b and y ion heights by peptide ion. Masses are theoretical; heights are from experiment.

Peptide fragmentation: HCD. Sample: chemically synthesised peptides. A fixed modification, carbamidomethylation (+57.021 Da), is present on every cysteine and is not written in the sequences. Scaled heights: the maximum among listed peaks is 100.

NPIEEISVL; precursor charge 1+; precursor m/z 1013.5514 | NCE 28
-----
212.103|8 [b2]
231.170|1 [y2]
318.202|1 [y3]
325.187|31 [b3]
454.230|33 [b4]
583.272|100 [b5]
689.372|1 [y6]
696.356|50 [b6]
783.388|19 [b7]
882.457|5 [b8]
899.508|2 [y8]
-----

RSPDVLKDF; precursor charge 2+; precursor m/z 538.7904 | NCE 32
-----
166.086|48 [y1]
244.140|36 [b2]
281.113|15 [y2]
409.208|16 [y3]
456.251|52 [b8²⁺]
555.289|39 [b5]
668.373|100 [b6]
796.468|18 [b7]
911.495|6 [b8]
-----

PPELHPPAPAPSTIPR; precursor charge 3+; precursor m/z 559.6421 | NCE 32
-----
175.119|13 [y1]
195.113|8 [b2]
272.172|10 [y2]
287.653|6 [b5²⁺]
324.155|8 [b3]
335.698|60 [y6²⁺]
336.179|20 [b6²⁺]
371.216|9 [y7²⁺]
384.706|5 [b7²⁺]
419.743|17 [y8²⁺]
420.224|64 [b8²⁺]
437.239|12 [b4]
468.751|12 [b9²⁺]
486.303|11 [y4]
503.788|7 [y10²⁺]
504.269|33 [b10²⁺]
552.314|82 [y11²⁺]
573.336|21 [y5]
574.298|78 [b5]
670.388|100 [y6]
741.425|16 [y7]
741.907|6 [y14²⁺]
790.433|30 [y15²⁺]
838.478|59 [y8]
909.515|14 [y9]
1006.568|15 [y10]
1103.621|19 [y11]
-----

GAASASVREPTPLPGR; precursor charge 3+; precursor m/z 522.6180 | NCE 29
-----
129.066|18 [b2]
165.100|1 [y3²⁺]
175.119|2 [y1]
200.103|12 [b3]
232.140|1 [y2]
270.169|12 [y5²⁺]
287.135|7 [b4]
329.193|14 [y3]
350.690|1 [b8²⁺]
358.172|2 [b5]
369.219|1 [y7²⁺]
415.212|1 [b9²⁺]
442.277|2 [y4]
445.204|1 [b6]
463.738|1 [b10²⁺]
511.791|8 [y9²⁺]
514.262|1 [b11²⁺]
539.330|34 [y5]
561.325|14 [y10²⁺]
562.788|1 [b12²⁺]
604.841|68 [y11²⁺]
619.330|1 [b13²⁺]
640.359|71 [y12²⁺]
683.875|100 [y13²⁺]
700.374|1 [b8]
719.394|56 [y14²⁺]
737.430|5 [y7]
829.416|3 [b9]
866.473|1 [y8]
1027.517|4 [b11]
-----

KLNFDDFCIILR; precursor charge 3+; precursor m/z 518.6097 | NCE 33
-----
175.119|29 [y1]
201.147|2 [y3²⁺]
242.186|3 [b2]
257.689|3 [y4²⁺]
288.203|34 [y2]
309.666|1 [b5²⁺]
337.705|8 [y5²⁺]
356.229|6 [b3]
367.179|2 [b6²⁺]
401.287|100 [y3]
411.239|1 [y6²⁺]
440.714|1 [b7²⁺]
503.298|6 [b4]
514.371|98 [y4]
520.729|1 [b8²⁺]
618.325|9 [b5]
674.402|50 [y5]
733.352|53 [b6]
821.470|2 [y6]
880.420|17 [b7]
936.497|1 [y7]
1040.451|6 [b8]
1051.524|1 [y8]
1153.535|1 [b9]
-----

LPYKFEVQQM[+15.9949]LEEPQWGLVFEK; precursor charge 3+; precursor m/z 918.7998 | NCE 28
-----
147.113|9 [y1]
211.144|10 [b2]
276.155|11 [y2]
374.207|6 [b3]
423.224|44 [y3]
439.245|1 [b7²⁺]
439.742|1 [y7²⁺]
502.302|7 [b4]
503.771|4 [y8²⁺]
522.292|23 [y4]
552.298|65 [y9²⁺]
567.303|17 [b9²⁺]
616.819|2 [y10²⁺]
635.376|6 [y5]
640.821|36 [b10²⁺]
649.371|5 [b5]
692.398|33 [y6]
697.363|14 [b11²⁺]
737.882|2 [y12²⁺]
761.884|18 [b12²⁺]
778.413|13 [b6]
811.400|3 [y13²⁺]
826.405|17 [b13²⁺]
874.932|1 [b14²⁺]
875.429|7 [y14²⁺]
877.482|20 [b7]
878.477|36 [y7]
938.961|2 [b15²⁺]
939.459|4 [y15²⁺]
1005.540|19 [b8]
1006.536|15 [y8]
1032.001|1 [b16²⁺]
1053.514|1 [y17²⁺]
1060.511|3 [b17²⁺]
1103.588|100 [y9]
1117.054|2 [b18²⁺]
1133.599|9 [b9]
1166.588|2 [b19²⁺]
1191.096|1 [y19²⁺]
1232.631|26 [y10]
1272.628|2 [y20²⁺]
1280.634|7 [b10]
1361.674|22 [y11]
1393.718|3 [b11]
1474.758|12 [y12]
1522.761|3 [b12]
1621.793|2 [y13]
1651.804|7 [b13]
-----

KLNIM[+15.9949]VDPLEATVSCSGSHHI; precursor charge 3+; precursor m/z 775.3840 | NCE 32
-----
132.102|3 [y1]
242.186|4 [b2]
269.161|22 [y2]
308.678|4 [b5²⁺]
356.229|4 [b3]
358.212|2 [b6²⁺]
399.172|6 [y7²⁺]
406.220|14 [y3]
415.726|24 [b7²⁺]
442.688|18 [y8²⁺]
464.252|51 [b8²⁺]
469.313|12 [b4]
492.222|7 [y9²⁺]
493.252|4 [y4]
520.794|8 [b9²⁺]
542.746|5 [y10²⁺]
550.273|14 [y5]
578.264|5 [y11²⁺]
585.315|27 [b10²⁺]
616.349|9 [b5]
620.834|9 [b11²⁺]
637.305|28 [y6]
671.358|9 [b12²⁺]
715.417|15 [b6]
747.854|3 [y14²⁺]
797.336|28 [y7]
830.444|76 [b7]
884.368|100 [y8]
927.497|13 [b8]
983.436|26 [y9]
1040.581|30 [b9]
1084.484|20 [y10]
1155.521|12 [y11]
1169.623|12 [b10]
1240.661|6 [b11]
1284.564|6 [y12]
1341.708|3 [b12]
-----

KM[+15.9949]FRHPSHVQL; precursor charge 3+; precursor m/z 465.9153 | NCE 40
-----
132.102|87 [y1]
260.160|11 [y2]
358.687|11 [b5²⁺]
407.213|17 [b6²⁺]
409.219|18 [y7²⁺]
423.206|17 [b3]
450.729|22 [b7²⁺]
519.259|100 [b8²⁺]
568.793|20 [b9²⁺]
579.307|9 [b4]
716.366|32 [b5]
817.432|9 [y7]
900.451|11 [b7]
-----

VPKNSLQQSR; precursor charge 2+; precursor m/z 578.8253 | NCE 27
-----
175.119|1 [y1]
197.128|7 [b2]
262.151|1 [y2]
325.223|6 [b3]
390.210|3 [y3]
439.266|2 [b4]
480.765|37 [y8²⁺]
518.268|4 [y4]
526.298|1 [b5]
529.291|100 [y9²⁺]
631.352|5 [y5]
639.382|1 [b6]
718.384|7 [y6]
832.427|24 [y7]
895.500|1 [b8]
960.522|14 [y8]
1057.575|1 [y9]
-----

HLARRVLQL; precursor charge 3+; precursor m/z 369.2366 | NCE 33
-----
132.102|62 [y1]
251.150|27 [b2]
317.698|22 [b5²⁺]
423.775|38 [b7²⁺]
428.280|100 [y7²⁺]
484.822|85 [y8²⁺]
-----

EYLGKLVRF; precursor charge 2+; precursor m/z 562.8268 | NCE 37
-----
166.086|1 [y1]
293.113|28 [b2]
322.187|7 [y2]
331.721|5 [y5²⁺]
360.232|10 [y6²⁺]
406.197|1 [b3]
416.774|15 [y7²⁺]
421.256|15 [y3]
463.219|1 [b4]
480.287|10 [b8²⁺]
498.305|6 [y8²⁺]
534.340|44 [y4]
591.314|1 [b5]
662.435|16 [y5]
704.398|1 [b6]
719.456|100 [y6]
832.540|46 [y7]
959.567|1 [b8]
995.604|2 [y8]
-----

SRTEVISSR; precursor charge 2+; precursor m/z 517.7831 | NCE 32
-----
175.119|100 [y1]
244.140|20 [b2]
262.151|13 [y2]
349.183|26 [y3]
462.267|36 [y4]
474.231|23 [b4]
561.336|53 [y5]
573.299|33 [b5]
686.383|48 [b6]
690.378|30 [y6]
773.415|33 [b7]
791.426|85 [y7]
860.447|21 [b8]
-----